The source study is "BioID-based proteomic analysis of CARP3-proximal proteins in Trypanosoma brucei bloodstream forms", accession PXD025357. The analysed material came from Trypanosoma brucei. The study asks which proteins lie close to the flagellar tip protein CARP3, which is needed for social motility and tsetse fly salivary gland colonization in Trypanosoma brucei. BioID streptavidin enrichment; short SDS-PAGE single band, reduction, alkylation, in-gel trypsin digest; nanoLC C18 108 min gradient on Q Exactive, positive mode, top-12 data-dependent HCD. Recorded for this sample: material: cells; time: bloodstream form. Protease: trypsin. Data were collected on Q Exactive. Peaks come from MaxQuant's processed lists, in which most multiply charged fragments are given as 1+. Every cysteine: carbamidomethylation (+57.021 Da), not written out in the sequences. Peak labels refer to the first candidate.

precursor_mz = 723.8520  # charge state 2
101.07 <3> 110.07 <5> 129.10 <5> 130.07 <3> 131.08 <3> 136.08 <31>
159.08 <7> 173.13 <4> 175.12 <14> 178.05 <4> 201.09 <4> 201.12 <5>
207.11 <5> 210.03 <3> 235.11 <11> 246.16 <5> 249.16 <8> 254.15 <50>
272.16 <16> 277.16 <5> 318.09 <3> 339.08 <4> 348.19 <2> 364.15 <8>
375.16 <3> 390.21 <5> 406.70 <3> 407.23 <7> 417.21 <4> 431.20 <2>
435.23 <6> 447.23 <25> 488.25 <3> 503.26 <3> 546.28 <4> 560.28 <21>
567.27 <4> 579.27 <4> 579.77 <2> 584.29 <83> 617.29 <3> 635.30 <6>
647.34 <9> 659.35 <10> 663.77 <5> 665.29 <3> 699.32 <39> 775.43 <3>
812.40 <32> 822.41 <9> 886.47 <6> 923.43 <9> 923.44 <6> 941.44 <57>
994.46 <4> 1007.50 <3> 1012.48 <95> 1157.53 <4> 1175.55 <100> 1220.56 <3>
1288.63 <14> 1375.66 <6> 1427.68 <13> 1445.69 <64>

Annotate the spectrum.
175.12 y1, 390.21 y3, 447.23 y4, 584.29 y5, 699.32 y6, 812.40 y7, 406.70 y7++, 941.44 y8, 1012.48 y9, 1175.55 y10, 1288.63 y11, 1375.66 y12, 159.08 b2, 272.16 b3, 435.23 b4, 635.30 b6, 567.27 y5-NH3, 923.44 y8-H2O, 994.46 y9-H2O, 1157.53 y10-H2O, 579.27 y10-H2O++, 254.15 b3-H2O, 488.25 b5-H2O, 617.29 b6-H2O, 131.08 a2, 407.23 a4, 173.13 int(SI-CO), 201.09 int(AE), 201.12 int(SI), 207.11 int(YA-CO), 235.11 int(YA), 249.16 int(IY-CO), 277.16 int(IY), 348.19 int(IYA), 364.15 int(YAE), 110.07 immonium H, 136.08 immonium Y

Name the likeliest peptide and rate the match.
ASIYAEIN[Deamidated]HGTNR [confident]

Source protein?
Variant surface glycoprotein MITAT 1.2 (P26332), residues 75 to 87.

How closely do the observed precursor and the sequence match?
We calculate m/z 723.8522, so the error is -0.3 ppm.